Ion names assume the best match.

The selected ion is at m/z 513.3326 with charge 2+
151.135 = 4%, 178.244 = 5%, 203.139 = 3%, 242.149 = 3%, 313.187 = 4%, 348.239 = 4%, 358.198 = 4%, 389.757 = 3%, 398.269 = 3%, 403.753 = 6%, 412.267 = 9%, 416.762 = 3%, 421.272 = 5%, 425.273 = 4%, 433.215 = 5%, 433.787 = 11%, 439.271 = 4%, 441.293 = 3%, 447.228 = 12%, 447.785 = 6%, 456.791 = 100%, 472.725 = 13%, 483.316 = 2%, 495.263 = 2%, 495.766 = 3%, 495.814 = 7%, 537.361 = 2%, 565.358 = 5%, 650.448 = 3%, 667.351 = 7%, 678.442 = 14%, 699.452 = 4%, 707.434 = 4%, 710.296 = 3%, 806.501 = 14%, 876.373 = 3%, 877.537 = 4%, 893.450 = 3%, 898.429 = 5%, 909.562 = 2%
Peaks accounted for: y2 = 203.139, y6 = 699.452, b4 = 483.316, b6²⁺ = 348.239, b7²⁺ = 412.267, b8²⁺ = 447.785, y3-H2O = 313.187, y8-NH3 = 909.562, b5-NH3 = 565.358, b6-NH3 = 678.442, b7-NH3 = 806.501, b7-NH3²⁺ = 403.753, b8-NH3 = 877.537, b8-NH3²⁺ = 439.271
Suggested sequence: VARRVLQAL
Certainty: 0.99
Modified residues: none; Monoisotopic mass: 1024.6505 Da; Intensity explained: 27%; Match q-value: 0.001

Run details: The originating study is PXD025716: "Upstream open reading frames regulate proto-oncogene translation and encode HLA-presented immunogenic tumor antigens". The sample was taken from Homo sapiens. Recorded for this sample: material: CD34-enriched hematopoietic progenitor cells from mobilized blood; clinical group: benign (no hematological malignancy); extract: HLA class I peptides (W6/32 immunoaffinity); method: nano-LC-MS/MS, Orbitrap Fusion Lumos, CID, positive. The experiment did not involve protease digestion of the sample. These are CID spectra.